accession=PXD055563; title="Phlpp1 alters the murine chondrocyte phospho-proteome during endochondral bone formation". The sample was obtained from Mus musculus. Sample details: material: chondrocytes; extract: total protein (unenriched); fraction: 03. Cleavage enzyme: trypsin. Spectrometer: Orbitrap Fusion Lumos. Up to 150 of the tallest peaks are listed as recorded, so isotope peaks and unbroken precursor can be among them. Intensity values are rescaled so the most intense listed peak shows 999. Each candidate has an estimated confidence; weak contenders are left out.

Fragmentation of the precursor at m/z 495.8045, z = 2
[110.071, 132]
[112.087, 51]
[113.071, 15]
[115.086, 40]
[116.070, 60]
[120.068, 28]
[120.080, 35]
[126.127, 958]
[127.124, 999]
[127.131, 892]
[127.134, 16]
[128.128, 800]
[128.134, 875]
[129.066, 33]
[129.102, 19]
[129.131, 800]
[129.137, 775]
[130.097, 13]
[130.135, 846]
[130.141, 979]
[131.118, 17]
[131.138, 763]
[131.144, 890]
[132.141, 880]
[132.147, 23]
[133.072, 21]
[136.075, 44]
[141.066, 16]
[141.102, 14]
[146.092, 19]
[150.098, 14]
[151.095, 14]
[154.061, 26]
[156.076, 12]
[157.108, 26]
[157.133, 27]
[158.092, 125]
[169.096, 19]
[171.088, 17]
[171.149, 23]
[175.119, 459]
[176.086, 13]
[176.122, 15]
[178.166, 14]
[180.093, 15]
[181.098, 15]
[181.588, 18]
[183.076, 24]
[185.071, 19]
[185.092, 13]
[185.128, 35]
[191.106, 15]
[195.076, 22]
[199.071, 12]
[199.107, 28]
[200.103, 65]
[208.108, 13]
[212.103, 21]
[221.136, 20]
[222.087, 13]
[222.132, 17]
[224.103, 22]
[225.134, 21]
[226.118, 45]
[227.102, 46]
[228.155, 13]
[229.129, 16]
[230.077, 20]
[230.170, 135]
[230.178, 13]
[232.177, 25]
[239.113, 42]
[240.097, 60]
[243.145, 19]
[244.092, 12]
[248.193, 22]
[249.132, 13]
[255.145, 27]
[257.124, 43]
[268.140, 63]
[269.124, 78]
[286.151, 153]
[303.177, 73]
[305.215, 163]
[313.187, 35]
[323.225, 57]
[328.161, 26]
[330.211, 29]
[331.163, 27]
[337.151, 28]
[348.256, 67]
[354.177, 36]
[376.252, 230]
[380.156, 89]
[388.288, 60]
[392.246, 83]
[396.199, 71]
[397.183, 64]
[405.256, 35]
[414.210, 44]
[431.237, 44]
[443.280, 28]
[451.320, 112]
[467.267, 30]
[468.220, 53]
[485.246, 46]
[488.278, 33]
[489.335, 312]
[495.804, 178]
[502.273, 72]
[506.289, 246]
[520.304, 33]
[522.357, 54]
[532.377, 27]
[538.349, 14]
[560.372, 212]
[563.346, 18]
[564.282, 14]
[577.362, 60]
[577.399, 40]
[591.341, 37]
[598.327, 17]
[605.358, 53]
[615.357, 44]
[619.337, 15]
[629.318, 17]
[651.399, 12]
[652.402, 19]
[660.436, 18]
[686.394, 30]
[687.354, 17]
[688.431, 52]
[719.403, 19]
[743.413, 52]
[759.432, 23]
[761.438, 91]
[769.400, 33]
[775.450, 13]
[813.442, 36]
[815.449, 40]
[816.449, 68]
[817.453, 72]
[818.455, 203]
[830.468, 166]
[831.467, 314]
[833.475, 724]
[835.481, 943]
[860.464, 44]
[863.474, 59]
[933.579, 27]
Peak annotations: 175.12: y1, 303.18: y3, 431.24: y4, 502.27: y5, 615.36: y6, 376.25: b1, 489.34: b2, 560.37: b3, 688.43: b4, 157.11: y1-18, 158.09: y1-17, 286.15: y3-17, 414.21: y4-17, 485.25: y5-17, 598.33: y6-17, 348.26: a1, 532.38: a3, 660.44: a4, 495.80: p^2, 257.12: QAG internal, 313.19: LAQ internal, 328.16: AQAG internal, 112.09: imm(R-17), 305.22: intact tag, 126.13: reporter ion, 127.12: reporter ion, 127.13: reporter ion, 127.13: reporter ion, 128.13: reporter ion, 128.13: reporter ion, 129.13: reporter ion, 129.14: reporter ion, 130.14: reporter ion, 130.14: reporter ion, 131.14: reporter ion, 131.14: reporter ion, 132.14: reporter ion, 132.15: reporter ion, 176.12: y1 13C
Sequence: (tmtpro)-ALAQAGR (confidence 0.90)
Calculated mass: 989.5943 Da | Matched intensity: 68% | Organism: Mus musculus | Measured neutral mass: 989.594 Da